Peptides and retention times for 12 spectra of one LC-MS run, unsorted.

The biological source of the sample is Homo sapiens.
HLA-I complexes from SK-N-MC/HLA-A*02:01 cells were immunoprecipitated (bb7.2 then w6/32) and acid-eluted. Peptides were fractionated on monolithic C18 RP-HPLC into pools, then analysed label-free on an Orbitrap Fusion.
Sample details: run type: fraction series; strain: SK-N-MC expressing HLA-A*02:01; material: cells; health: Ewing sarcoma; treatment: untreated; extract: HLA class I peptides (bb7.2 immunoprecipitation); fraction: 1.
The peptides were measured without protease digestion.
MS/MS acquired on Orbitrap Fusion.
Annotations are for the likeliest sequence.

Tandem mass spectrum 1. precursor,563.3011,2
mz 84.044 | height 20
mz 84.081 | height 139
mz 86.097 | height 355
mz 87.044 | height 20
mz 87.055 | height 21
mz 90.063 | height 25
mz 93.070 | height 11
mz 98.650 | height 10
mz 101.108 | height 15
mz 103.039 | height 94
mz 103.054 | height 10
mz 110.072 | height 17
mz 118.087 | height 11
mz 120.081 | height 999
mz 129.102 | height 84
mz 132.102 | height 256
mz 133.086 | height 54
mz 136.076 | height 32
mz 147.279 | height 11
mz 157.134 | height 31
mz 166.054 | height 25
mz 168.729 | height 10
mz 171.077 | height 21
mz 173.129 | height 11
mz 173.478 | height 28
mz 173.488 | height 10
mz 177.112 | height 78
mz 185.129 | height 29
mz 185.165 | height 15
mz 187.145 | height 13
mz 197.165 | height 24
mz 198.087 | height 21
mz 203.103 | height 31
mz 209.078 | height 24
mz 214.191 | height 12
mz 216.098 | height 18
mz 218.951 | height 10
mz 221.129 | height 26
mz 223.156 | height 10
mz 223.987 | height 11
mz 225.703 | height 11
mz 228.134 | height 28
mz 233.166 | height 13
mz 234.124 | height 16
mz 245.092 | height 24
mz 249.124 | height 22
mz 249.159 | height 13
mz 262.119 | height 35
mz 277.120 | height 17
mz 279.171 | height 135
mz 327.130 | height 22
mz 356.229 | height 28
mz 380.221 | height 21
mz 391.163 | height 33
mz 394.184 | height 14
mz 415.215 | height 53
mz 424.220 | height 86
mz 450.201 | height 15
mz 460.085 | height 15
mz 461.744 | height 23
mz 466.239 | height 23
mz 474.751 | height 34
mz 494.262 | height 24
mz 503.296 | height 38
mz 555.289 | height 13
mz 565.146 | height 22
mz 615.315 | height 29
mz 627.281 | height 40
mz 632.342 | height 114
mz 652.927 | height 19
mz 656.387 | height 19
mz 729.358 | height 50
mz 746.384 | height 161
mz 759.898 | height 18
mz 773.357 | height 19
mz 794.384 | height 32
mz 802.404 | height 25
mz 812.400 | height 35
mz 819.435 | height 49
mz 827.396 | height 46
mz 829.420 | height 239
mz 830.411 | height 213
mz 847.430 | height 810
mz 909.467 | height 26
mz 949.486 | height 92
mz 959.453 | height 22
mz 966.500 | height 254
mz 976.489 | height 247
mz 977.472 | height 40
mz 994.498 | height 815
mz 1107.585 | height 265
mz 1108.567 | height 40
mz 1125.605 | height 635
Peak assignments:
y1	132.102
y2	279.171
y3	380.221
y4	494.262
b3	356.229
b4	503.296
b5	632.342
b6	746.384
b7	847.430
b7^2	424.220
b8	994.498
b5-17	615.315
b6-17	729.358
b7-18	829.420
b7-17	830.411
b7-18^2	415.215
b8-18	976.489
b8-17	977.472
a1	101.108
a2	214.191
a7	819.435
a8	966.500
internal NT-18	198.087
internal NT	216.098
internal TF-28	221.129
internal LN	228.134
internal NF-28	234.124
internal TF	249.124
internal NF	262.119
internal FE	277.120
internal NFE	391.163
immonium E-18	84.044
immonium K-17	84.081
immonium L/I	86.097
immonium N	87.055
immonium F	120.081
Top candidate: KLNFENTFL
Estimated confidence: 99%
tR = 79.1 min

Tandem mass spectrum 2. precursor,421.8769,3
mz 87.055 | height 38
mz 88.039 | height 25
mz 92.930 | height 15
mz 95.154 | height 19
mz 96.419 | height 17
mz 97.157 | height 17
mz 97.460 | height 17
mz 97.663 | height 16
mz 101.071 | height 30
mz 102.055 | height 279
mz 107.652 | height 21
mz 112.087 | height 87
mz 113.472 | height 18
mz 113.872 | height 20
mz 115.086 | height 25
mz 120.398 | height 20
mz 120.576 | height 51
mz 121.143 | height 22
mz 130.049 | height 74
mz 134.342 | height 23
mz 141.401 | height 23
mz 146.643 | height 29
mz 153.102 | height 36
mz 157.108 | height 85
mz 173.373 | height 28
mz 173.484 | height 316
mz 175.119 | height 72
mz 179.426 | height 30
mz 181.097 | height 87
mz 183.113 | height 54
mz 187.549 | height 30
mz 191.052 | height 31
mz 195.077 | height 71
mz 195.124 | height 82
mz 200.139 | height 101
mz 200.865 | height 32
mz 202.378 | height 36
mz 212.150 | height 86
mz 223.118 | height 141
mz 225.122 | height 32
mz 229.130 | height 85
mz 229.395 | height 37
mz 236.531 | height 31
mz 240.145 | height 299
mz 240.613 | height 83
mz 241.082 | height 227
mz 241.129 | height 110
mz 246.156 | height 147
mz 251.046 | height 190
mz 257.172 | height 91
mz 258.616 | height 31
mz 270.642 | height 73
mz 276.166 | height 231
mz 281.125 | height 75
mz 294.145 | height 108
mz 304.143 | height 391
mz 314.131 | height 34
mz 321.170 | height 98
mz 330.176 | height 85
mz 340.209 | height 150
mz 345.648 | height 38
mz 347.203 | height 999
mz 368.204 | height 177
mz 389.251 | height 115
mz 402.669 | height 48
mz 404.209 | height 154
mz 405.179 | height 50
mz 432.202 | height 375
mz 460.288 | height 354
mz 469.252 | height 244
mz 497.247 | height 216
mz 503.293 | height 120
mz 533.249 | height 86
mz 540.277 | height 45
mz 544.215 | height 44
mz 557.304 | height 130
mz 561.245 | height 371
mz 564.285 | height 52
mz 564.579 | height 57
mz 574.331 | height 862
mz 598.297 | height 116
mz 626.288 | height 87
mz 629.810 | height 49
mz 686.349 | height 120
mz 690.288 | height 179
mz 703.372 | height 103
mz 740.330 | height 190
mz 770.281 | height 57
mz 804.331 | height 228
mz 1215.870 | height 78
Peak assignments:
y2	246.156
y3	347.203
y4	460.288
y5	574.331
y6	703.372
b2	304.143
b3	432.202
b4	561.245
b4^2	281.125
b5	690.288
b5^2	345.648
b6	804.331
b6^2	402.669
y2-17	229.130
y3-17	330.176
y5-17	557.304
y6-17	686.349
b2-64	240.145
b3-64	368.204
b4-64	497.247
b4-17	544.215
b5-64	626.288
b6-64	740.330
a3	404.209
a4	533.249
immonium N	87.055
immonium Q	101.071
immonium E	102.055
immonium R-17	112.087
Top candidate: RM[Oxidation]QEENITRA
Estimated confidence: 99%
tR = 21.4 min

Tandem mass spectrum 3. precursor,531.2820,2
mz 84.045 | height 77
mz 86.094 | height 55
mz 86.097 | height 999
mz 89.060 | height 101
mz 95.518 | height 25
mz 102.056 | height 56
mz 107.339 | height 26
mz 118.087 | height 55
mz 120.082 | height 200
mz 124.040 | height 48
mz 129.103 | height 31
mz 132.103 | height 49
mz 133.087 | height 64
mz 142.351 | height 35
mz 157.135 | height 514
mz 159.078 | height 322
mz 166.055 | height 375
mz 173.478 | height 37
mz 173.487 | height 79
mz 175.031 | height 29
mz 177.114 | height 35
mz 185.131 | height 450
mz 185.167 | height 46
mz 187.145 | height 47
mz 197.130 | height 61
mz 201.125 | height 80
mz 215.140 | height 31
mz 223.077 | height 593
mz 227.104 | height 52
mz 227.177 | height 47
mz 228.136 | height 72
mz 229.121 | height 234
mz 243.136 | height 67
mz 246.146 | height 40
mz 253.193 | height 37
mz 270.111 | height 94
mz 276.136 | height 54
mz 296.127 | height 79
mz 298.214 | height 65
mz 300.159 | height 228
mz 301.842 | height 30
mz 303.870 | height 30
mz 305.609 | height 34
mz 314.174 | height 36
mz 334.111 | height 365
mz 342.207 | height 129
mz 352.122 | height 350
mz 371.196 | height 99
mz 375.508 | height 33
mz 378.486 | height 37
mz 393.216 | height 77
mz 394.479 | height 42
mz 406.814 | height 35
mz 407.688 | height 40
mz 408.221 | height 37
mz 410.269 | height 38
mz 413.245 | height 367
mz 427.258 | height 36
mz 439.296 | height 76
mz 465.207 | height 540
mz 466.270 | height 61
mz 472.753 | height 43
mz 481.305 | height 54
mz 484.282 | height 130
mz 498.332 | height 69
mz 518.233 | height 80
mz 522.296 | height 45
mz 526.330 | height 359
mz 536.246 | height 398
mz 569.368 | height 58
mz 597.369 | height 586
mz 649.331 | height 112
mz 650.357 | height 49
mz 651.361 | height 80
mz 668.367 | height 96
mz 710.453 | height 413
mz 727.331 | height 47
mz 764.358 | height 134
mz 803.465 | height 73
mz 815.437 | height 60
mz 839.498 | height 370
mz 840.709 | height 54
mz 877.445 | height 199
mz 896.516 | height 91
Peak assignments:
y1	166.055
y2	223.077
y3	352.122
y4	465.207
y5	536.246
y6	649.331
y7	764.358
y8	877.445
b2	185.131
b3	298.214
b4	413.245
b5	526.330
b6	597.369
b7	710.453
b8	839.498
b9	896.516
y2-64	159.078
y3-18	334.111
y5-18	518.233
a2	157.135
a5	498.332
internal LD-28	201.125
internal LE-28	215.140
internal LL	227.177
internal LD	229.121
internal LE	243.136
internal DLA	300.159
internal ALE	314.174
internal LLD	342.207
internal ALEG	371.196
internal LALE	427.258
immonium E-18	84.045
immonium L/I	86.097
immonium E	102.056
Top candidate: ALLDLALEGM[Oxidation]
Estimated confidence: 99%
tR = 97.0 min

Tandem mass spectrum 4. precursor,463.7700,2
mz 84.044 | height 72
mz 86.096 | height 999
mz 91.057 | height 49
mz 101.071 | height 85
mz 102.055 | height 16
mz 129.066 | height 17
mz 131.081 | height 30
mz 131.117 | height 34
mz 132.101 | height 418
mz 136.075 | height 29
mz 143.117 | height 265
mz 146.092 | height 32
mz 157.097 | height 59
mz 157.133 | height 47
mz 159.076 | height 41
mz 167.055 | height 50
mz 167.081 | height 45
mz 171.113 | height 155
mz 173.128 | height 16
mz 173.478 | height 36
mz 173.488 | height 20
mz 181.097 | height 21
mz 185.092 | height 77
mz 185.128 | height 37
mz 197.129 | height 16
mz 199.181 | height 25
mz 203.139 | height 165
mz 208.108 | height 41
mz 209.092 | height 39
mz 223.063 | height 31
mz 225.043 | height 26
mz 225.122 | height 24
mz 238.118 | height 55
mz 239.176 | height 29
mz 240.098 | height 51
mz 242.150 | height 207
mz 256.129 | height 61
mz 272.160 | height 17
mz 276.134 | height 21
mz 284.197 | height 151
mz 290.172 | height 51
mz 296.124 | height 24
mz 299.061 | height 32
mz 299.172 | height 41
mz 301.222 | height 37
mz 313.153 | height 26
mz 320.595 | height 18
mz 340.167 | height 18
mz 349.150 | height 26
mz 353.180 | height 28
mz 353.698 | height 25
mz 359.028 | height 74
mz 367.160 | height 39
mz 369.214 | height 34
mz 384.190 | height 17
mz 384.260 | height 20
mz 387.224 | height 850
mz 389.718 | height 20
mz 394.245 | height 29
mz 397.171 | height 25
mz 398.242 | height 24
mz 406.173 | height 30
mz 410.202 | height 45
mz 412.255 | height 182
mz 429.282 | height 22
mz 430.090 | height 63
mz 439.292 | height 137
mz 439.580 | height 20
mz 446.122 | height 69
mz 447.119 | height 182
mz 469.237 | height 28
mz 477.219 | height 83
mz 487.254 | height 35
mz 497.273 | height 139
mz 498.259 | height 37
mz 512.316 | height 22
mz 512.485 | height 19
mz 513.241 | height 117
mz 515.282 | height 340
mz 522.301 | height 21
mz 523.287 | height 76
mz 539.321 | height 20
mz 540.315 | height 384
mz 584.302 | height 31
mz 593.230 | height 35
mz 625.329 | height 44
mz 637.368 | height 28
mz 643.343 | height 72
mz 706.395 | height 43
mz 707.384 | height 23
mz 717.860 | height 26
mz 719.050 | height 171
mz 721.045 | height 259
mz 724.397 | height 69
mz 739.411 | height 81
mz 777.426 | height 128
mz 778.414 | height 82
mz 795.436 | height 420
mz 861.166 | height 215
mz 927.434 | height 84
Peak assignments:
y1	132.101
y2	203.139
y3	290.172
y4	387.224
y5	515.282
y6	643.343
b2	171.113
b3	284.197
b4	412.255
b5	540.315
b6	637.368
b7	724.397
b8	795.436
y2-18	185.128
y3-18	272.160
y4-18	369.214
y5-18	497.273
y5-17	498.259
y6-18	625.329
b4-18	394.245
b5-18	522.301
b5-17	523.287
b7-18	706.395
b8-18	777.426
b8-17	778.414
a2	143.117
a4	384.260
a5	512.316
internal SA-28	131.081
internal PS-28	157.097
internal SA	159.076
internal PS-18	167.081
internal PS	185.092
internal PSA-18	238.118
internal LQ	242.150
internal PSA	256.129
internal QPS	313.153
internal QPSA	384.190
immonium Q-17	84.044
immonium L/I	86.096
immonium Q	101.071
Top candidate: GLLQQPSAL
Estimated confidence: 99%
tR = 72.8 min

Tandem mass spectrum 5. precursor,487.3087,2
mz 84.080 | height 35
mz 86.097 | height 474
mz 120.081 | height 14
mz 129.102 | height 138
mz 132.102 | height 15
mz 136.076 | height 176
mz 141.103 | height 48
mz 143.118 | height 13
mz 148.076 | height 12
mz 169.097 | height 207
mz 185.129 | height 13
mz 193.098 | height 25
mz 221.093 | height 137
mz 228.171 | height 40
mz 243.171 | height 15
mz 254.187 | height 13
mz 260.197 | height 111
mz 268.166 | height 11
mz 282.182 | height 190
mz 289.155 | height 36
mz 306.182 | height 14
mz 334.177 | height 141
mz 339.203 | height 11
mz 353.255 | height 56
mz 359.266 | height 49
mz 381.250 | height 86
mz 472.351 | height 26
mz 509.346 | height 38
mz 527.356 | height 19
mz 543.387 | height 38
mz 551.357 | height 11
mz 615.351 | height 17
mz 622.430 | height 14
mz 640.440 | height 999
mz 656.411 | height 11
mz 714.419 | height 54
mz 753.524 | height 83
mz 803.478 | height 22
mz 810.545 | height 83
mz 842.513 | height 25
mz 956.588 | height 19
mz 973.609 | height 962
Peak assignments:
y1	132.102
y2	260.197
y3	359.266
y4	472.351
y5	543.387
y6	640.440
y7	753.524
y8	810.545
b2	221.093
b3	334.177
b6	615.351
b7	714.419
b8	842.513
y2-17	243.171
a2	193.098
a3	306.182
precursor	973.609
internal PA-28	141.103
internal PA	169.097
internal AI	185.129
internal VK	228.171
internal GIP	268.166
internal IPA	282.182
internal GIPA	339.203
internal PAIV	381.250
internal PAIVK	509.346
immonium K-17	84.080
immonium L/I	86.097
immonium Y	136.076
Top candidate: YGIPAIVKL
Estimated confidence: 99%
tR = 80.9 min

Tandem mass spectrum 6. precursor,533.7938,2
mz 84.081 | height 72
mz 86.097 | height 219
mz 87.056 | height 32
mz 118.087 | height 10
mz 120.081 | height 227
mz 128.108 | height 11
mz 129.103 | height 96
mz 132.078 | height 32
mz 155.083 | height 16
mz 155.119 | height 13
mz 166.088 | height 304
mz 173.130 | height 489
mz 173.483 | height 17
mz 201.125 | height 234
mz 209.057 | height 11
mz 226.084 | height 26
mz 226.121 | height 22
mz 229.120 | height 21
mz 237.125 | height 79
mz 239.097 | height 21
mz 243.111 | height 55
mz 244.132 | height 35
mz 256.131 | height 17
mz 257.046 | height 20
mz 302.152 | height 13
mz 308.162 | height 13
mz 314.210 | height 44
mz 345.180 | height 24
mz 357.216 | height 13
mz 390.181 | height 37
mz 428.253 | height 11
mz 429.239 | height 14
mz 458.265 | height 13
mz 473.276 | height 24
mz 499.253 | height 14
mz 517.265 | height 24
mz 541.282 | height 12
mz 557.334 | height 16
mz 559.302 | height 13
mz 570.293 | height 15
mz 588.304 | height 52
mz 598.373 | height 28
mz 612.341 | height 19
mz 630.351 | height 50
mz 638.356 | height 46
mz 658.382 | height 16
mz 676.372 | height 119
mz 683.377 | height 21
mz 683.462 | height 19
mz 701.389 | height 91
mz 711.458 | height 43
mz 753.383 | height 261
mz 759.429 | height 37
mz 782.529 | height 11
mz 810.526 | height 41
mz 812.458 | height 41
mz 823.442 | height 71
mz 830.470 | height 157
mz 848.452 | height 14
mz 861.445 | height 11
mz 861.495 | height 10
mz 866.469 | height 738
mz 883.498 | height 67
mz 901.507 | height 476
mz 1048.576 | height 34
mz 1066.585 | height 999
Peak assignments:
y1	166.088
y2	237.125
y3	308.162
y6	638.356
y7	753.383
y8	866.469
b2	201.125
b3	314.210
b4	429.239
b5	557.334
b6	658.382
b7	759.429
b8	830.470
b9	901.507
y8-18	848.452
b8-18	812.458
b9-18	883.498
a2	173.130
precursor	1066.585
internal ID	229.120
internal DK	244.132
internal DKT	345.180
internal IDK	357.216
internal IDKT	458.265
immonium K-17	84.081
immonium L/I	86.097
immonium F	120.081
Top candidate: SLIDKTTAAF
Estimated confidence: 99%
tR = 64.0 min

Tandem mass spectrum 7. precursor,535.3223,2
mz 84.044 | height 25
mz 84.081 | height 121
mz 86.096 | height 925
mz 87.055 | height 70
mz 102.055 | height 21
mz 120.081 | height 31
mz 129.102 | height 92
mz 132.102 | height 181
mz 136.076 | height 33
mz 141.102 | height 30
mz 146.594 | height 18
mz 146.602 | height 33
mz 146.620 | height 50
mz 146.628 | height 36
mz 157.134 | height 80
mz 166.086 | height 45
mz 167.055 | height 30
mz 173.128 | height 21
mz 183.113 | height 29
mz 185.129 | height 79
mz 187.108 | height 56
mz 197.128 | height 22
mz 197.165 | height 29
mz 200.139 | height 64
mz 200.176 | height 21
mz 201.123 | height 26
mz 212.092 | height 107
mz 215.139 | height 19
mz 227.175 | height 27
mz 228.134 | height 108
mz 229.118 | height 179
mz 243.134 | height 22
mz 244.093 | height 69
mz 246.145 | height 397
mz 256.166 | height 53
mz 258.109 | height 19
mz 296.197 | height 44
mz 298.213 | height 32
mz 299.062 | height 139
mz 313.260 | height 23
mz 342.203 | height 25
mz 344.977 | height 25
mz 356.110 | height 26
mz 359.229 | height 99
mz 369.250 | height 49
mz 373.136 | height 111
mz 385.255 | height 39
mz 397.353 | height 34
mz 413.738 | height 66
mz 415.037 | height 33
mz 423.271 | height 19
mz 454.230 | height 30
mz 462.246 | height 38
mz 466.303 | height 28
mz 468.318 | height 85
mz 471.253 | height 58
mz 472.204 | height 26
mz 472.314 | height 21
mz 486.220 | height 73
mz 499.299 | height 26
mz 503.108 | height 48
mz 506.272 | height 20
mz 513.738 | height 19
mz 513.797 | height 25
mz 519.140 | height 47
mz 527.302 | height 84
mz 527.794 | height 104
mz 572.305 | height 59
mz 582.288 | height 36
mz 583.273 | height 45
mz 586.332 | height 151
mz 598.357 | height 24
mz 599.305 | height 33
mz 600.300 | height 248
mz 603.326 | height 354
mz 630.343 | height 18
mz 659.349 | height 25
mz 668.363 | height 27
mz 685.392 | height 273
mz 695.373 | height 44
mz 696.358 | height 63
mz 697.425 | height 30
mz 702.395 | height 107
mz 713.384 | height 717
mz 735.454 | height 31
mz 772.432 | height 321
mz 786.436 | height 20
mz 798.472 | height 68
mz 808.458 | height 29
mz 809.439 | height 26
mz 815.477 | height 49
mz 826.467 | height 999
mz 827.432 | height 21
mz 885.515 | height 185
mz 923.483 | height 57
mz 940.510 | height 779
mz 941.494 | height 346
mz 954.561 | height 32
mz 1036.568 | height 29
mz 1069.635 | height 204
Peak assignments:
y1	132.102
y3	385.255
y4	499.299
y5	586.332
y7	772.432
y8	885.515
b2	185.129
b3	298.213
b7	685.392
b5-18	466.303
b7-17	668.363
a2	157.134
precursor	1069.635
immonium L/I	86.096
immonium N	87.055
Top candidate: ALISVSNPRL
Estimated confidence: 98%
tR = 62.0 min

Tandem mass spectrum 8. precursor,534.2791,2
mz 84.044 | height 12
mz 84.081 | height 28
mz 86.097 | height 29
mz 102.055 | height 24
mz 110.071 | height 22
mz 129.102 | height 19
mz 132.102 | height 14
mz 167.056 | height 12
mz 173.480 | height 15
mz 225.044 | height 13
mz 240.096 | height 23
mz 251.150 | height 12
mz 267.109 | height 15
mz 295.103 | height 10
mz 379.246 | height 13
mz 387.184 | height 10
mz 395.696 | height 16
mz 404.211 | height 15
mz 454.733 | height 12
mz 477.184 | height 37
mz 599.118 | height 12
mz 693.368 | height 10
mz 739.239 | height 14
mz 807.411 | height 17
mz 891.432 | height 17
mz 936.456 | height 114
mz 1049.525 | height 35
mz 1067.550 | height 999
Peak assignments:
y1	132.102
b3	379.246
b6	693.368
b7	807.411
b7^2	404.211
b8	936.456
b7-17^2	395.696
precursor	1067.550
immonium E-18	84.044
immonium K-17	84.081
immonium L/I	86.097
immonium E	102.055
immonium H	110.071
Top candidate: KLHEANNEL
Estimated confidence: 99%
tR = 24.5 min

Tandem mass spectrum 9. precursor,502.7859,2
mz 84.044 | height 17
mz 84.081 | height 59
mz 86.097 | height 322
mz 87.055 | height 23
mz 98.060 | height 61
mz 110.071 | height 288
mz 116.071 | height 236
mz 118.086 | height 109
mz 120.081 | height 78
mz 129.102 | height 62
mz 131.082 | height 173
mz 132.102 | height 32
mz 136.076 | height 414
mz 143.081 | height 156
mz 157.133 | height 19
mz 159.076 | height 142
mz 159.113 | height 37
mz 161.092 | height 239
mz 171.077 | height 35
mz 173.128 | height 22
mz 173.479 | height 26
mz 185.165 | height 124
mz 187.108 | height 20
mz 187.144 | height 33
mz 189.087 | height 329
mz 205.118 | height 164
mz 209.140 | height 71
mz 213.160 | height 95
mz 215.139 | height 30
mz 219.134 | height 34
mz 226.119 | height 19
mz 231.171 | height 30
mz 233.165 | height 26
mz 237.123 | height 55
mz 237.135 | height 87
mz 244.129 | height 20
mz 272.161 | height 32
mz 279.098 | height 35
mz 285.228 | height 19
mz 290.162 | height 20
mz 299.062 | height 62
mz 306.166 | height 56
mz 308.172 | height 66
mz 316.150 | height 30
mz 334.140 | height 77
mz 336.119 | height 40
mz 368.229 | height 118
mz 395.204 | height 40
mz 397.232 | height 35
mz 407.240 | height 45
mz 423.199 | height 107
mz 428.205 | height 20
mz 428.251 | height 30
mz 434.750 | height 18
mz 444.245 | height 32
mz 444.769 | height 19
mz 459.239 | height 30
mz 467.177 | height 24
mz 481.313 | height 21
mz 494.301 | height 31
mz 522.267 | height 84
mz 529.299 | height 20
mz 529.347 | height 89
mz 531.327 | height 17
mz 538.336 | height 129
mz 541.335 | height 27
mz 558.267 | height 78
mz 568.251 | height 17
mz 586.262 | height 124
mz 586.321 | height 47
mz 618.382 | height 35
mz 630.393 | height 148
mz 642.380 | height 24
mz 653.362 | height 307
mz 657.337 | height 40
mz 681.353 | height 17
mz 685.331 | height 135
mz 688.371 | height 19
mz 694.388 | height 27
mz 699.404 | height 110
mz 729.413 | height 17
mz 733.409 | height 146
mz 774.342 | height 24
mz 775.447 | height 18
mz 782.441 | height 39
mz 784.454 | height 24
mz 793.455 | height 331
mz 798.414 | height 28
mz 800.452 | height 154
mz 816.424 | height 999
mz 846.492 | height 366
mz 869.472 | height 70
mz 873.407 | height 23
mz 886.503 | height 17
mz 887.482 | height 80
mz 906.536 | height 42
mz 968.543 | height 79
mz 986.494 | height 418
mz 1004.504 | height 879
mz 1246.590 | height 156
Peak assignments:
y1	118.086
y2	205.118
y3	306.166
y6	618.382
y7	733.409
y8	846.492
b2	159.076
b3	272.161
b6	586.321
b7	699.404
b8	800.452
b9	887.482
b9^2	444.245
y2-18	187.108
b8-18	782.441
b9-18	869.472
a2	131.082
internal ALDK	428.251
immonium K-17	84.081
immonium L/I	86.097
Top candidate: SALDKALTSV
Estimated confidence: 99%
Probable co-eluting peptide: STYDGLHVI, 2+, precursor 502.76. Ions: y1 132.102, b2 189.087, y2 231.171, y3 368.229, b4 467.177, y4 481.313, y5 538.336, y6 653.362, b7 774.342, y7 816.424, b8 873.407
tR = 61.7 min

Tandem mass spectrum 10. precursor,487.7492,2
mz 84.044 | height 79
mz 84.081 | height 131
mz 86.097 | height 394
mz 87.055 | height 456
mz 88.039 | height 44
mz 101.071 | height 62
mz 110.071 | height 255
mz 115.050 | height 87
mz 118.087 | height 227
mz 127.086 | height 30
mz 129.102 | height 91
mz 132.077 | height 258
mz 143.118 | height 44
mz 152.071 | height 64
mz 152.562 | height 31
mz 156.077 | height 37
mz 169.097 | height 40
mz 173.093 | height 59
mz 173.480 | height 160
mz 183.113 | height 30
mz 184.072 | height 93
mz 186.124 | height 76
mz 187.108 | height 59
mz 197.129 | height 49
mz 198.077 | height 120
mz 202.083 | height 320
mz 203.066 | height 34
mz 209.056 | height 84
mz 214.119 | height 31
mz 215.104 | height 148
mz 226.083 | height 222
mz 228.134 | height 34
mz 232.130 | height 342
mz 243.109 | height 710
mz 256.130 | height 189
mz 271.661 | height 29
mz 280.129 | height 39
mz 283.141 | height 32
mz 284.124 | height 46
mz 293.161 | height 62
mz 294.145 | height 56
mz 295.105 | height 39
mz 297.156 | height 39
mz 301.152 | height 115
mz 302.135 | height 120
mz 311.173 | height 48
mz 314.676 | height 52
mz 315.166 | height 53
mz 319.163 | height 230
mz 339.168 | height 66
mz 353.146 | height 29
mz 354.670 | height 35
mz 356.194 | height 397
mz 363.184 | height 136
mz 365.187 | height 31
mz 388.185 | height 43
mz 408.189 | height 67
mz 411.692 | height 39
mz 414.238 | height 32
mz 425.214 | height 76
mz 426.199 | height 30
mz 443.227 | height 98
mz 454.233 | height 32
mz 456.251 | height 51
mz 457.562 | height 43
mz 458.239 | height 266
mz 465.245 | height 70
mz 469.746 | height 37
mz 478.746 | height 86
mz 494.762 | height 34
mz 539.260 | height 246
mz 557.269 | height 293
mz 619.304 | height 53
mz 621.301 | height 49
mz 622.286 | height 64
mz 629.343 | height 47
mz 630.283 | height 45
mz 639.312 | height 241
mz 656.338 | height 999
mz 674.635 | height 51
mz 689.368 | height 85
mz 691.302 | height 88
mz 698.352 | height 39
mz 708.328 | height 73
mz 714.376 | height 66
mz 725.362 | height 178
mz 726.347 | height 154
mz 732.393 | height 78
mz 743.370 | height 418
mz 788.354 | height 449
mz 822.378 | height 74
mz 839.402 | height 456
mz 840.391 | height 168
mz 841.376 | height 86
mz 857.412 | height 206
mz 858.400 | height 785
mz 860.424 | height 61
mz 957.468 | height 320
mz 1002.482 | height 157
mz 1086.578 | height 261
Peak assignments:
y1	118.087
y2	232.130
y3	319.163
y6	619.304
y7	732.393
b2	243.109
b3	356.194
b4	443.227
b5	557.269
b6	656.338
b7	743.370
b8	857.412
y2-18	214.119
y2-17	215.104
y3-18	301.152
y3-17	302.135
y7-18	714.376
b2-17	226.083
b3-17	339.168
b4-18	425.214
b4-17	426.199
b5-18	539.260
b6-17	639.312
b7-18	725.362
b7-17	726.347
b8-18	839.402
b8-17	840.391
a1	87.055
precursor-18^2	478.746
internal VS-18	169.097
internal SN-18	184.072
internal VS	187.108
internal SN	202.083
internal ISN-18	297.156
internal ISN	315.166
internal SNVS	388.185
internal ISNV	414.238
immonium Q-17	84.044
immonium L/I	86.097
immonium Q	101.071
Top candidate: NQISNVSNV
Estimated confidence: 99%
tR = 42.4 min

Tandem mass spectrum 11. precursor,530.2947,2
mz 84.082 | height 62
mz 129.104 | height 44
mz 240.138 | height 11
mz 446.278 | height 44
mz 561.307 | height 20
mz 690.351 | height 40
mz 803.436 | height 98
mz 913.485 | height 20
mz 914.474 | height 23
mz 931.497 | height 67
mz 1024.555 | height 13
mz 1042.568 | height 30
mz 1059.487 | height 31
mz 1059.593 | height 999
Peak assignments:
y4	446.278
y5	561.307
y6	690.351
y7	803.436
y8	931.497
y8-18	913.485
y8-17	914.474
b2-17	240.138
precursor	1059.593
immonium K-17	84.082
Top candidate: KQLEDGRTL
Estimated confidence: 98%
tR = 25.4 min

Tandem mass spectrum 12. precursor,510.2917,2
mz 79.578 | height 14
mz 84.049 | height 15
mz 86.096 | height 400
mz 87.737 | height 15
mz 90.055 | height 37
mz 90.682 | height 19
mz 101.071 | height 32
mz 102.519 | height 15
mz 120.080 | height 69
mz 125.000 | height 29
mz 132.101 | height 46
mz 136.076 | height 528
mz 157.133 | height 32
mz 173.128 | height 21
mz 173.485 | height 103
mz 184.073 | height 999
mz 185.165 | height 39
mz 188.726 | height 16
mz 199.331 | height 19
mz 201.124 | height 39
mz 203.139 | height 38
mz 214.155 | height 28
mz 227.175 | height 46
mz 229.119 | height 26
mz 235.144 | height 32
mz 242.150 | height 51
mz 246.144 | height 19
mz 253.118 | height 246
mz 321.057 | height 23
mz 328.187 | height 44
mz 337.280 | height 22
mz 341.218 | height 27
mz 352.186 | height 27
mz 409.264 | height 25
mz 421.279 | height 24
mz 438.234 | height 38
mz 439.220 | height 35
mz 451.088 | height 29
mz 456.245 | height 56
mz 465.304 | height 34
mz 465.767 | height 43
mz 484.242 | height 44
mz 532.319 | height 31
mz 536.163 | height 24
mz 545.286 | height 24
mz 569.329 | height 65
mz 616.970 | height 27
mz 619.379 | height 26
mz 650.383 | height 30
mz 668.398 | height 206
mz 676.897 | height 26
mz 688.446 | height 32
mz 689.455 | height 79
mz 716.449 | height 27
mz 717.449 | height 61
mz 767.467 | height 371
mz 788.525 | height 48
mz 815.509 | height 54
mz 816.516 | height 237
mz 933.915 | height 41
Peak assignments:
y1	90.055
y2	253.118
y3	352.186
b2	242.150
b3	341.218
b4	456.245
b5	569.329
b6	668.398
b7	767.467
b4-18	438.234
b4-17	439.220
b6-18	650.383
a1	101.071
a2	214.155
internal DL-28	201.124
internal DL	229.119
internal LVD	328.187
immonium L/I	86.096
immonium Y	136.076
Top candidate: QLVDLVVYA
Estimated confidence: 99%
tR = 97.3 min